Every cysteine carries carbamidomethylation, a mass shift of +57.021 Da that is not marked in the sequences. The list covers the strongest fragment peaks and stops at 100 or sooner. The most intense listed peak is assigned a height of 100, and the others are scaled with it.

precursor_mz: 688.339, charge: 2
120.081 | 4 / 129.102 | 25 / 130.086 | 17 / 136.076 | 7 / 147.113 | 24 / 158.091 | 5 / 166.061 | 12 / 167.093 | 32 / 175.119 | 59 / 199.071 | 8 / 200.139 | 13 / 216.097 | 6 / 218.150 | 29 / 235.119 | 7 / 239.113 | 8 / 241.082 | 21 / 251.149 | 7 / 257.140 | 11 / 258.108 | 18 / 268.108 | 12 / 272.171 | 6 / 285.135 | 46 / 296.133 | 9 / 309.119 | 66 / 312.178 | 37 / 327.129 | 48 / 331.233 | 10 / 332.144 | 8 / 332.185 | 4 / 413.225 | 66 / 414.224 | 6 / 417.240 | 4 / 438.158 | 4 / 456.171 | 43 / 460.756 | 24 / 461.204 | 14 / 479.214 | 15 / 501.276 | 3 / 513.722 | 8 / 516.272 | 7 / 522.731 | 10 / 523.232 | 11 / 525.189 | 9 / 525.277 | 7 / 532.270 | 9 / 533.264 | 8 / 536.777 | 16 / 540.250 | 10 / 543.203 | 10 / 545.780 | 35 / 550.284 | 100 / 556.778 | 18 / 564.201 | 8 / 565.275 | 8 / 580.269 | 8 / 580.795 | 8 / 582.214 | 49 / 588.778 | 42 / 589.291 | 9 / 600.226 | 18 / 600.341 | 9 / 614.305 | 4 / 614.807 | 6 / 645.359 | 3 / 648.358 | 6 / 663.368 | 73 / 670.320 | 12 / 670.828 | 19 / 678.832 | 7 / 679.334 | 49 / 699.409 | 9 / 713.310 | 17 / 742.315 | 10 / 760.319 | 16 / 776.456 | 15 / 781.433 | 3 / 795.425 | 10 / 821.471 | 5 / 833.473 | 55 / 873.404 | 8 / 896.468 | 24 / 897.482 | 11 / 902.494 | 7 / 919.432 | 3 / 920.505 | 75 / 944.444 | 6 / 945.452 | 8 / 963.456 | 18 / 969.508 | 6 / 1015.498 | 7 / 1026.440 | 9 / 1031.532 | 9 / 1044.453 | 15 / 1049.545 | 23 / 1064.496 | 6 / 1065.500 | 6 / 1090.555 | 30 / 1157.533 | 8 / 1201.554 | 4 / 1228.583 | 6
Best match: (pyro)-QSQESGLLHTHR
Chance of being right: 0.99
Molecular formula: C57H90N20O20 | Calculated mass: 1374.6640 Da | Share of listed intensity explained: 56% | Backbone bonds with an ion: 10 of 11 | Source protein: Transcription factor AP-2-alpha (TFAP2A, P05549) | Residues: 101-112 | Protein's organism: Homo sapiens | Observed mass: 1374.663 Da | Order taken from the database: Q1-S2
What each peak is: 550.284 y4 | 920.505 y8 | 663.368 y5 | 309.119 b3-18 | 413.225 y3 | 175.119 y1 | 833.473 y7 | 582.214 b6-18 | 679.334 prec-18^2+ | 327.129 b3 | 456.171 b4 | 312.178 y2 | 460.756 y8^2+ | 1049.545 y9 | 258.108 internal QE | 600.226 b6 | 963.456 b9 | 713.310 b7 | 776.456 y6 | 543.203 b5 | 1031.532 y9-18 | 525.189 b5-18 | 532.270 y4-18 | 580.795 y10-17^2+ | 199.071 b2 | 239.113 internal HT | 902.494 y8-18 | 525.277 y9^2+ | 516.272 y9-18^2+ | 251.149 internal LH | 216.097 internal SQ | 1065.500 b10 13C | 1064.496 b10 | 158.091 y1-17 | 1201.554 b11 | 438.158 b4-18 | 417.240 y7^2+ | 645.359 y5-18

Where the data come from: The sample is from Homo sapiens. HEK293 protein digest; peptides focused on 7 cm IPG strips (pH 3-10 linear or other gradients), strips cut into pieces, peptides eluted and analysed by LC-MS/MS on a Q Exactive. Experimental condition: run type: fraction series; strain: HEK293; material: cells; dose: 250 µg peptide; fraction: 06. The protein sample was treated with trypsin for digestion. Fragmentation | HCD.